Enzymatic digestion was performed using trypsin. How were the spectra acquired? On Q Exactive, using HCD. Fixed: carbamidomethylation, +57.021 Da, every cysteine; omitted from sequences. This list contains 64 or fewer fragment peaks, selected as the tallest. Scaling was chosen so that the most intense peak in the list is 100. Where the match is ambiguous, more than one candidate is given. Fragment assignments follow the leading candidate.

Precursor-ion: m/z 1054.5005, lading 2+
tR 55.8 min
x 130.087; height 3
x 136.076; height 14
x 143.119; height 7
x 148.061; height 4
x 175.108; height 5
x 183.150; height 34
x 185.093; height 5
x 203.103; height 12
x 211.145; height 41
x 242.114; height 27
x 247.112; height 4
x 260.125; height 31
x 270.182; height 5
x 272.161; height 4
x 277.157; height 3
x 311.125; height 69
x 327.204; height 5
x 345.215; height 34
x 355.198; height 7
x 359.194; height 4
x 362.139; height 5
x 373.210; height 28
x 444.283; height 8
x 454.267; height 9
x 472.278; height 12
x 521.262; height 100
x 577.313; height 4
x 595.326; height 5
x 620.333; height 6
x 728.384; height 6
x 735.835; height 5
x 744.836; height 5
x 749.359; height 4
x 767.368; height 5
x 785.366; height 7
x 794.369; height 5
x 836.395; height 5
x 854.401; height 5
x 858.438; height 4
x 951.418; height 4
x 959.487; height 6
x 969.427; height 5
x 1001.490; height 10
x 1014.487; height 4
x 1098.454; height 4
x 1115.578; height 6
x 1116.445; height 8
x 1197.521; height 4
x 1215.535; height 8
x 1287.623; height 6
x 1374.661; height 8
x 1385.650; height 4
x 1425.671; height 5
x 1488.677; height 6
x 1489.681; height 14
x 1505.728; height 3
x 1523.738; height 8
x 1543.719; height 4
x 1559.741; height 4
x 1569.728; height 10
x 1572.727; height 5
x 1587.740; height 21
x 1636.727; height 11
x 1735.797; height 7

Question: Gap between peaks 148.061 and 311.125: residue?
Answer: The peaks are 163.064 apart, matching tyrosine (Y) with residue mass 163.063.

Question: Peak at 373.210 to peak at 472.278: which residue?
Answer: The spacing of 99.068 matches valine (V), whose residue mass is 99.068.

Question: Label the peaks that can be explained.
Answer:
y1	148.06
y2	311.13
y4	521.26
y5	620.33
y7	858.44
y8	959.49
y10	1115.58
y12	1287.62
y13	1374.66
y14	1489.68
y15	1636.73
y16	1735.80
b2	203.10
b3	260.13
b4	373.21
b5	472.28
b15	1488.68
b15^2	744.84
b16	1587.74
b16^2	794.37
y15-CH4SO	1572.73
b2-H2O	185.09
b3-H2O	242.11
b4-H2O	355.20
b5-H2O	454.27
b15-H2O^2	735.84
b16-CH4SO	1523.74
b16-H2O	1569.73
b16-H2O^2	785.37
a2	175.11
a4	345.22
a5	444.28
a16	1559.74
int. PI-CO	183.15
int. PI	211.15
int. VM[+15.9949]	247.11
int. GIV	270.18
int. TGI	272.16
int. IY	277.16
int. VM[+15.9949]D	362.14
Y immonium	136.08

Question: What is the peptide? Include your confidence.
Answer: TTGIVM[+15.9949]DSGDGVTHTVPIYE
P(correct): 99%

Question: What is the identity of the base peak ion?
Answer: The peak at m/z 521.262 belongs to y4, i.e. the last 4 residues (PIYE), charge 1+.

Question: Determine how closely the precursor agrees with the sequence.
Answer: Since the calculated m/z is 1054.4963, the error works out to +4.0 ppm.

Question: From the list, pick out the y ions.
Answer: y1, y2, y4, y5, y7, y8, y10, y12, y13, y14, y15 and y16.

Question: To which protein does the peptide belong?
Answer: Actin, cytoplasmic 2 (ACTG1, P63261), residues 148 to 167; it is shared, with other genes numbering 3.